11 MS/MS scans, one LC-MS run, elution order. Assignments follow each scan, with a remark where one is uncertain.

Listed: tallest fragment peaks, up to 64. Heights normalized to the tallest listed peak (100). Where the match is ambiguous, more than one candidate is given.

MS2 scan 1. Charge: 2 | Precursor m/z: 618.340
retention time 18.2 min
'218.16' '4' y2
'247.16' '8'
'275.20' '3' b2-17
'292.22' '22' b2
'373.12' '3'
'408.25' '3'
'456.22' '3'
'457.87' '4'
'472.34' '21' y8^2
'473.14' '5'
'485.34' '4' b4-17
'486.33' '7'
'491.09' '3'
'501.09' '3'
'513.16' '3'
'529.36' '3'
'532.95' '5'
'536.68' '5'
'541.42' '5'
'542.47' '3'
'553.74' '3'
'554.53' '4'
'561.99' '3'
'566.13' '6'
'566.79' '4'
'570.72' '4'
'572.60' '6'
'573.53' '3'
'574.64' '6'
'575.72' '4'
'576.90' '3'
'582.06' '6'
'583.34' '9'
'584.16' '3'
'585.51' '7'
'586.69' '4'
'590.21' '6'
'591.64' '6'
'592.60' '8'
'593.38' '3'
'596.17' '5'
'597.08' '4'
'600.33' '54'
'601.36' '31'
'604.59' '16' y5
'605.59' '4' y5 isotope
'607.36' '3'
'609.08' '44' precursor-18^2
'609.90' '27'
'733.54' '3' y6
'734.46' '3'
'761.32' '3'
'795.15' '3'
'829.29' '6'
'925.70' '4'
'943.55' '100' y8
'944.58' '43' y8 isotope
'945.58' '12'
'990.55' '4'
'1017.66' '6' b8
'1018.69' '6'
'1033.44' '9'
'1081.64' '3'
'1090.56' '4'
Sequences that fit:
  YKPLEKEEAK selected as M+1 (0.98)
Calculated monoisotopic mass: 1233.6605 Da
Share of listed intensity explained: 44%
Bond coverage: 4 of 9
Order taken from the database: Y1-K2, P3-L4, K6-E8, A9-K10

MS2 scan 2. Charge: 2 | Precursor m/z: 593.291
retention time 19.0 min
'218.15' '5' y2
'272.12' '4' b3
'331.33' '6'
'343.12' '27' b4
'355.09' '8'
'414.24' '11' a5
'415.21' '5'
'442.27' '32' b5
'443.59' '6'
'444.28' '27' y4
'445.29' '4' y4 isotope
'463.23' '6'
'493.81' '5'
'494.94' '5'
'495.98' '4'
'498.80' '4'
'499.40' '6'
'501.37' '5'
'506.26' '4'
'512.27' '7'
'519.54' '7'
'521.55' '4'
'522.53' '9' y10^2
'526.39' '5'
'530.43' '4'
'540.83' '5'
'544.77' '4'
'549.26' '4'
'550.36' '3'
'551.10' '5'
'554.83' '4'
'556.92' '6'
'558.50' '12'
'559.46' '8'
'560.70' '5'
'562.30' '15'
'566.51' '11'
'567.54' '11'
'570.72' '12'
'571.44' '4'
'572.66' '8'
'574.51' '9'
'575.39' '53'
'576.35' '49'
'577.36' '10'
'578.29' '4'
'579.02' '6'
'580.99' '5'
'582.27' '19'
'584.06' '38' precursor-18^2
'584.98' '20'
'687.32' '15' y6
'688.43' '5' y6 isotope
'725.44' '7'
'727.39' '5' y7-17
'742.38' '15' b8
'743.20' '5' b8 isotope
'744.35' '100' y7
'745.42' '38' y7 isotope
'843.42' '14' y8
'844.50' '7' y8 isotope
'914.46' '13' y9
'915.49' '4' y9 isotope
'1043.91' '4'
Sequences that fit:
  AAEAVGN(deam)QPEAK (0.80)
  AAEAVGNQ(deam)PEAK (0.15)
Protein's organism: Clostridioides difficile

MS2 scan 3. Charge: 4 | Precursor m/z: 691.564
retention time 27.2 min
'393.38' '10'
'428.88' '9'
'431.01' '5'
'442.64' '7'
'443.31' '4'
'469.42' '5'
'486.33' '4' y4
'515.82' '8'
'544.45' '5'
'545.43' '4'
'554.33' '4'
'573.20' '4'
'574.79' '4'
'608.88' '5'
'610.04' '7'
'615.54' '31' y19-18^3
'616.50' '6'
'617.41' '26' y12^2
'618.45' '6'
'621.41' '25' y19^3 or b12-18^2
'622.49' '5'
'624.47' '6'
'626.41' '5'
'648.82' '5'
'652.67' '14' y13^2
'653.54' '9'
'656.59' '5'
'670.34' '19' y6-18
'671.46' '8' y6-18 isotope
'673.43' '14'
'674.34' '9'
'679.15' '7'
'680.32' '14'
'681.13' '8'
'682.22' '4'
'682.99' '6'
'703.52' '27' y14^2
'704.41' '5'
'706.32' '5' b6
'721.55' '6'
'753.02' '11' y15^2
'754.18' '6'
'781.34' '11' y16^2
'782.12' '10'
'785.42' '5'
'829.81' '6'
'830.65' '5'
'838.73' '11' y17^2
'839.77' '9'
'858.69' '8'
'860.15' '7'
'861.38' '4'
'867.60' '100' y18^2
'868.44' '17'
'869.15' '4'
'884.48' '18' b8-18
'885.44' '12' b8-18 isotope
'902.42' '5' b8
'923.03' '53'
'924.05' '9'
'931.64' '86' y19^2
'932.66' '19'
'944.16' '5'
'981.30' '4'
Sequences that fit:
  EM(ox)KEGDPVQGDGVTAGSNN(deam)GDTTPNKK (0.75)
  EM(ox)KEGDPVQGDGVTAGSN(deam)NGDTTPNKK (0.10)
  EM(ox)KEGDPVQGDGVTAGSNNGDTTPN(deam)KK (0.05)

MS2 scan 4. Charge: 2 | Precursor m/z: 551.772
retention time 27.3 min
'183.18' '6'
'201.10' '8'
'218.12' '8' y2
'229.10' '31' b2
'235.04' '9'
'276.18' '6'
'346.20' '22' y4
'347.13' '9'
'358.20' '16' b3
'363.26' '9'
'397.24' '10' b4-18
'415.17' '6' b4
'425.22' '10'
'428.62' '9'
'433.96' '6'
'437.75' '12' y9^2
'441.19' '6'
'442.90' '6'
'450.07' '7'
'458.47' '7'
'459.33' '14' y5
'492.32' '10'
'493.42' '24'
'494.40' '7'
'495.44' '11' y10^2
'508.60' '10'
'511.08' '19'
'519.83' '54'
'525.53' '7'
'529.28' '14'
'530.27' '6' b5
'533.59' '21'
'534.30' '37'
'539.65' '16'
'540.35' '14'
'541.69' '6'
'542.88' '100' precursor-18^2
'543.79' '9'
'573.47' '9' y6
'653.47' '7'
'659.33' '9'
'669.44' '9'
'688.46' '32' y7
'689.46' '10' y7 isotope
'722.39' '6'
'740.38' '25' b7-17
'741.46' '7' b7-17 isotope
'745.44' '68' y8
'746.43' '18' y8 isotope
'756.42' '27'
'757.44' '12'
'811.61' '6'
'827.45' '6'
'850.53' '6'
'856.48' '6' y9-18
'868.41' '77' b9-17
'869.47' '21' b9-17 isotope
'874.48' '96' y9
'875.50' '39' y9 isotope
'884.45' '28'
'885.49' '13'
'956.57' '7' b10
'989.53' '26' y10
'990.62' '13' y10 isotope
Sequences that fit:
  IDEGN(deam)NLGAAK (0.90)
  IDEGNN(deam)LGAAK (0.10)
Calculated monoisotopic mass: 1101.5302 Da
Share of listed intensity explained: 59%
Bond coverage: 9 of 10
Order taken from the database: G8-A9

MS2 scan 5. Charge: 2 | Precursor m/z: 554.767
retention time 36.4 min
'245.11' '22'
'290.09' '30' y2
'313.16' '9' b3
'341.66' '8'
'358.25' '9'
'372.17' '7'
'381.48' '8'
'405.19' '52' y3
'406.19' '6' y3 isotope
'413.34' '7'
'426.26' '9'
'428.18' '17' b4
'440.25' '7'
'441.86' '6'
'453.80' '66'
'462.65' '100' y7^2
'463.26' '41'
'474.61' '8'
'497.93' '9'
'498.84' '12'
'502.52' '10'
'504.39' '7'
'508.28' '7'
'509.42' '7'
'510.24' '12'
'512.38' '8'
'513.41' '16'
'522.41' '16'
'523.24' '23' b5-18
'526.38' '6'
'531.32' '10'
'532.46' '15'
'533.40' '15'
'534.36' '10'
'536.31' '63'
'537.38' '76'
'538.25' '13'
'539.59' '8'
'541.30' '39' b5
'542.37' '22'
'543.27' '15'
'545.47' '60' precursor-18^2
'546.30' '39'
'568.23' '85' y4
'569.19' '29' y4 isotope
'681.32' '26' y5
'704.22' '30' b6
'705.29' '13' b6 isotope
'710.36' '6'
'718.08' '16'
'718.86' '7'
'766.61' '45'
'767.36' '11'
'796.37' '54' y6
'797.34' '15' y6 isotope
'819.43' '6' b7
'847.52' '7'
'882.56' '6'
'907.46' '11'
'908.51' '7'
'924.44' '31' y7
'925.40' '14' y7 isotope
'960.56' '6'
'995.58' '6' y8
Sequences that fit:
  LAQDLYN(deam)DR (0.99)
Calculated monoisotopic mass: 1107.5197 Da
Share of listed intensity explained: 47%
Bond coverage: 7 of 8
Order taken from the database: D8-R9

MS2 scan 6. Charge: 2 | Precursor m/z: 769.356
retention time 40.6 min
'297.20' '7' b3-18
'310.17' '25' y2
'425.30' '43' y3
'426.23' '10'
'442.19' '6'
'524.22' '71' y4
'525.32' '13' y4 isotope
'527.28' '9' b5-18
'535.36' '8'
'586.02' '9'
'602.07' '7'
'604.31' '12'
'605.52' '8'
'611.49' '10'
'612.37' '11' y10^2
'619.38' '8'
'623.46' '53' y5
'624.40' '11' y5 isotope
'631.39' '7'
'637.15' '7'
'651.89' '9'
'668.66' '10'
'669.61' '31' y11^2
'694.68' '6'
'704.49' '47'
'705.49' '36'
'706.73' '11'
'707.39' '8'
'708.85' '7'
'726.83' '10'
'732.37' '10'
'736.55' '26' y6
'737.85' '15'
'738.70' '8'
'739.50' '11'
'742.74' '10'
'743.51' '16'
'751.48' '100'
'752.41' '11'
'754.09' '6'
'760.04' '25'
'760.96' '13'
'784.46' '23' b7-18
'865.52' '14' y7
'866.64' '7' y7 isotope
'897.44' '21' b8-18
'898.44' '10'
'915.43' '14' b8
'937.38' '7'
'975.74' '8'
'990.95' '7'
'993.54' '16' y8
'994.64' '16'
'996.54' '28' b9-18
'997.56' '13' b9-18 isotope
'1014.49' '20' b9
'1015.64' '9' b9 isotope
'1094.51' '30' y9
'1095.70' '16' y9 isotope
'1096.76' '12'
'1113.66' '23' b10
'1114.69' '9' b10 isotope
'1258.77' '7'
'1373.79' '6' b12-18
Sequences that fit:
  EANETQELVVDM(diox)K (0.90)
Calculated monoisotopic mass: 1536.6978 Da
Share of listed intensity explained: 51%
Bond coverage: 10 of 12
Protein's organism: Clostridioides difficile
Order taken from the database: E1-A2, M12-K13

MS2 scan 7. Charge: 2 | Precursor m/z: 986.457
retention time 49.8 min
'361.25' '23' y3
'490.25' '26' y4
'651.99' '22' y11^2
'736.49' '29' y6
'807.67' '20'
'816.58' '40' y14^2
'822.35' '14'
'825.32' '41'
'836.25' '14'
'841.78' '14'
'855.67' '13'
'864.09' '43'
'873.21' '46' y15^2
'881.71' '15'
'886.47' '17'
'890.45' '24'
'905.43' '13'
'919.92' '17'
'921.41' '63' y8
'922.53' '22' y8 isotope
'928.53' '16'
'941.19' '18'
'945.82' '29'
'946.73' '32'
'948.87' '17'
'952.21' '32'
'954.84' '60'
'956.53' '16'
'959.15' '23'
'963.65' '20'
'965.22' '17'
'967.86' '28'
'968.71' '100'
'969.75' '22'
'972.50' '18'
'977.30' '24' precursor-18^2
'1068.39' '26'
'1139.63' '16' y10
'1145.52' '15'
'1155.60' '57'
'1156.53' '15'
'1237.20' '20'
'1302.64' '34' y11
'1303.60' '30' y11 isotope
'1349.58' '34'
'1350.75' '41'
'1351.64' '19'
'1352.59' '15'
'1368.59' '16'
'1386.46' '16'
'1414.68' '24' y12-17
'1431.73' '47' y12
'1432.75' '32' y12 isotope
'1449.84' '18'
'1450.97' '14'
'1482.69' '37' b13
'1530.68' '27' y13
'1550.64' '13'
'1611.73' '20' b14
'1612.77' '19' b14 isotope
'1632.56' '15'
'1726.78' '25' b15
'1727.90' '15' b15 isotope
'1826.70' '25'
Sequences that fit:
  NILTVEM(diox)SMGQM(ox)VEDVK (0.75)
  NILTVEM(diox)SM(ox)GQMVEDVK (0.10)
  other (0.15)

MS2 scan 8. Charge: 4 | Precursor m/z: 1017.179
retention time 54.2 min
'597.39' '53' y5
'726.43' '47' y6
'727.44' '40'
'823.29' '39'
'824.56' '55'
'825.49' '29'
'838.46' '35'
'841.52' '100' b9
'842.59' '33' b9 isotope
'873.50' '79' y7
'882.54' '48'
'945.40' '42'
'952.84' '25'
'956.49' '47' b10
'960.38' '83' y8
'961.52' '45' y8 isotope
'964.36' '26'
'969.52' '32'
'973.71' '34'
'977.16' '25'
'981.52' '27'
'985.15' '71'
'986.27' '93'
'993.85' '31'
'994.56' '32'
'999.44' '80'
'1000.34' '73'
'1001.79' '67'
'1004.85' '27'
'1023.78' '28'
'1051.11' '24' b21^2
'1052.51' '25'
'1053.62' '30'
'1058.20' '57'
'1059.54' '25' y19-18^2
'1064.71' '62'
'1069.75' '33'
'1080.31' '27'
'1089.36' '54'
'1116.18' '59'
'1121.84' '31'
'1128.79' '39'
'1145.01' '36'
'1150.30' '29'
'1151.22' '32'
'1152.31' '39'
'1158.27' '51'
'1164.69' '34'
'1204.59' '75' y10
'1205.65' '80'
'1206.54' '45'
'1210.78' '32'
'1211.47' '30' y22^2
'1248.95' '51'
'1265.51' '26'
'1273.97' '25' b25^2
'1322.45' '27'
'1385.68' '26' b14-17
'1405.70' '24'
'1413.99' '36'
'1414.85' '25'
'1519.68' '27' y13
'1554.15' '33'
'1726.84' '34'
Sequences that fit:
  SAANNVQGVDANM(ox)NNQGNNNGTNTEDSLDESFEYETGK selected as M+1 (0.65)
  SAANNVQGVDANM(ox)NNQGNNN(deam)GTNTEDSLDESFEYETGK (0.10)
  other (0.25)

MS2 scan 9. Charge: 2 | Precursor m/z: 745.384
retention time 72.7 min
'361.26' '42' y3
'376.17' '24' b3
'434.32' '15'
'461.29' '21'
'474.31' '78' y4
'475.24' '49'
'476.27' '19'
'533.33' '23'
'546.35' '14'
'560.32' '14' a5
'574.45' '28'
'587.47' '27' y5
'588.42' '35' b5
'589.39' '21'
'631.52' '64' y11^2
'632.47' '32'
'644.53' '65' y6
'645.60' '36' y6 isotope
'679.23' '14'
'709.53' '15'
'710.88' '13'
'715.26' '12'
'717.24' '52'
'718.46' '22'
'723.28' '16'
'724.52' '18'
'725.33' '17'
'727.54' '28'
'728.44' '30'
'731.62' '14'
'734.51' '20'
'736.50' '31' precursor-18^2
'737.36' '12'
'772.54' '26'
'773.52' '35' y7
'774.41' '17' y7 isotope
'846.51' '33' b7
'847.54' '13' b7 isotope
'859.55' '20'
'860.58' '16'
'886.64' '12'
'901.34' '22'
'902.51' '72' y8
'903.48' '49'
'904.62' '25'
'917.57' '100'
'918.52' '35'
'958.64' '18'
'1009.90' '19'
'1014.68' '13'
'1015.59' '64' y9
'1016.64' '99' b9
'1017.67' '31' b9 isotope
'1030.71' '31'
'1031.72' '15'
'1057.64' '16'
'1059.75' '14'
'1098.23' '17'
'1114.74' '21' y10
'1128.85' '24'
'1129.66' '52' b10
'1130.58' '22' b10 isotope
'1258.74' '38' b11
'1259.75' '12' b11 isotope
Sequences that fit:
  DLM(ox)VLEQ(deam)GIIEGR (0.98)
Calculated monoisotopic mass: 1488.7494 Da
Share of listed intensity explained: 49%
Bond coverage: 10 of 12
Order taken from the database: D1-L2, G12-R13

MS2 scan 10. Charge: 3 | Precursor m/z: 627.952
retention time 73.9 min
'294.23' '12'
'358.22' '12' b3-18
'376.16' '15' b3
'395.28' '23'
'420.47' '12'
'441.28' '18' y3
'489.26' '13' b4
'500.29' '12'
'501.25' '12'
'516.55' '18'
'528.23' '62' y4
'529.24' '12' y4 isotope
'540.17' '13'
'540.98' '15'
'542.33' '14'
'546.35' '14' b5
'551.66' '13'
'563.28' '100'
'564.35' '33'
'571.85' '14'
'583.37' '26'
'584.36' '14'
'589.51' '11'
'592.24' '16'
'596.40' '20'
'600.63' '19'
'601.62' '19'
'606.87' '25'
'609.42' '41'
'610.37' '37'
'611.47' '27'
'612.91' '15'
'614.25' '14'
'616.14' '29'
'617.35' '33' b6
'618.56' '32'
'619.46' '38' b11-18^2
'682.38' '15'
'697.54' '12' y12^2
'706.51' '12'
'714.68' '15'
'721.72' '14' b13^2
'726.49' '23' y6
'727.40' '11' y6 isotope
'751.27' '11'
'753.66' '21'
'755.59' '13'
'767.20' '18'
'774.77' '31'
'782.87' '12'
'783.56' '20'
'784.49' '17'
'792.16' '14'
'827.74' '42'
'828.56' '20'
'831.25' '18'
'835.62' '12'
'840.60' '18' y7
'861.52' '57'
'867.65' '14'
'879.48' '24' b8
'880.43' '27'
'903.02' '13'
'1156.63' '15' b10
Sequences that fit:
  M(ox)DILGADFYNVVSMM(diox)K (0.45)
  M(ox)DILGADFYNVVSM(diox)MK (0.40)
Protein's organism: Clostridioides difficile

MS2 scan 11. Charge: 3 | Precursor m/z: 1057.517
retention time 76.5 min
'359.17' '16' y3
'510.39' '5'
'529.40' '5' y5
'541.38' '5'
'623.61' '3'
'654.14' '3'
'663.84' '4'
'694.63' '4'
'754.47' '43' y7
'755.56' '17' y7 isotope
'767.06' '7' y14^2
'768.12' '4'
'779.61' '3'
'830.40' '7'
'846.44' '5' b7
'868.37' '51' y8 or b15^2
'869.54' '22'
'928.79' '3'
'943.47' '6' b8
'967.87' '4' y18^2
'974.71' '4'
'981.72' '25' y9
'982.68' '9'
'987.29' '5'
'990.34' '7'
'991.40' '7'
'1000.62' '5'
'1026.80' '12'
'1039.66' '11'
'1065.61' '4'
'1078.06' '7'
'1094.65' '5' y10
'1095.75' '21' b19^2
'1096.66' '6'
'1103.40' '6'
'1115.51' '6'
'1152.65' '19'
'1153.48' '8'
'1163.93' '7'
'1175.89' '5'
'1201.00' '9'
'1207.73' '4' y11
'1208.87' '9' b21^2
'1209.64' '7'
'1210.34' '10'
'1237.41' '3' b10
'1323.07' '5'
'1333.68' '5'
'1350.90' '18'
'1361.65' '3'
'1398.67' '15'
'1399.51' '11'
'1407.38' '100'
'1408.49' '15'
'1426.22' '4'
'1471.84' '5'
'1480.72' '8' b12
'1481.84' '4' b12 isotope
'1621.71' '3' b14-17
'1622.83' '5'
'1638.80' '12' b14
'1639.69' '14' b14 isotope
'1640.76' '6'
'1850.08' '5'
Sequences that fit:
  VLPEEDM(diox)PFM(ox)ENGTPLDIILNPQGIPSR (0.35)
  other (0.65)

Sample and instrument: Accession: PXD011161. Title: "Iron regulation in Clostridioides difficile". The sample was prepared from Clostridioides difficile 050-P50-2011. The study examines how Clostridioides difficile adapts to iron limitation and what role the ferric uptake regulator Fur plays, using transcriptomics, proteomics and metabolomics. Wild type and a fur mutant were grown in minimal medium with low (0.2 µM) or high (15 µM) iron and harvested in exponential phase. Cells lysed by sonication in urea/thiourea/CHAPS buffer, acetone precipitation, SDS-PAGE with lanes cut into 10 slices, in-gel trypsin digestion; nanoLC (self-packed C18, 80 min acetic acid/acetonitrile gradient) on an Orbitrap Elite. Experimental condition: material: cells (cytoplasmic proteome); genotype: wild type; treatment: high iron; dose: 15 µM iron; time: exponential growth phase; medium: Clostridium difficile minimal medium (CDMM). Proteolytic enzyme: trypsin. The fragmentation method was CID, and the measurements were made on LTQ Orbitrap Elite. Fragments were measured at unit resolution, so match them within 0.5 m/z.